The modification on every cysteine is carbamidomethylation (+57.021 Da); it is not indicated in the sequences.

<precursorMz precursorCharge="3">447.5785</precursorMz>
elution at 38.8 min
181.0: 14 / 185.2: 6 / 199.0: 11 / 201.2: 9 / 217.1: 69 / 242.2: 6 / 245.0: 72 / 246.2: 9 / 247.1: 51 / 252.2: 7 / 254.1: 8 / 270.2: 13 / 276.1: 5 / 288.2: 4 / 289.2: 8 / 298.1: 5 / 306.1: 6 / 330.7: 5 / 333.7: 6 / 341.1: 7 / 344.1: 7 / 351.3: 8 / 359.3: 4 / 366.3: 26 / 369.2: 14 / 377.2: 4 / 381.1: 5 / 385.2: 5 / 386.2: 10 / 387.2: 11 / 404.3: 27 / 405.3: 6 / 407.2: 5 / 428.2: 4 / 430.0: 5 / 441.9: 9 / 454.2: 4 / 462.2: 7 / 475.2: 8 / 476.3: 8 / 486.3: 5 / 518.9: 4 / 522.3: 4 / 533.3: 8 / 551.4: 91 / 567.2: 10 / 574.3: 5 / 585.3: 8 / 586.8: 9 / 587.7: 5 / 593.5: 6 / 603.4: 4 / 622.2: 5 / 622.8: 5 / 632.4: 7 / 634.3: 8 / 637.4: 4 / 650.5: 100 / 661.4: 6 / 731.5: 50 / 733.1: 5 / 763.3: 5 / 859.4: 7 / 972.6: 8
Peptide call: PATVLKPGDWEK (prob. 99%)
Theoretical neutral mass: 1339.7136 Da | Precursor mass error: +0.1 ppm | Matched intensity: 21% | Backbone bonds with an ion: 9 of 11 | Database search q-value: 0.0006 | Source protein: 5'-3' exoribonuclease 2 (Xrn2, Q9DBR1) | Location: 777-788 | Residues whose order the peaks leave open: P1-A2, E11-K12
Peak labels: 252.2: b3-H2O; 270.2: b3; 276.1: y2; 289.2: y4++; 351.3: b4-H2O; 366.3: y6++; 369.2: b4; 441.9: precursor-H2O+++; 462.2: y3; 586.8: y10++; 634.3: y5; 731.5: y6; 859.4: y7; 972.6: y8

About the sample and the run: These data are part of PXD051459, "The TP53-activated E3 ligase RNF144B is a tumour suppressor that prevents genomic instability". Organism: Mus musculus. The study asks which proteins the TP53 target E3 ubiquitin ligase RNF144B controls during suppression of transformation. Oncogene-expressing (E1A and HRas G12V) mouse embryonic fibroblasts carrying a control shRNA against Renilla luciferase or an shRNA against Rnf144b were compared by label-free steady-state proteomics in three biological replicates each. Sample conditions: material: oncogene-expressing (E1A, HRas G12V) mouse embryonic fibroblasts; genotype: Rnf144b knockdown (shRNA); medium: DMEM with 10% FBS. Peptides were produced with trypsin as the protease. The measurements used Orbitrap Eclipse as the mass spectrometer and HCD for fragmentation. Fragment masses are of low resolution, good to about 0.5 m/z.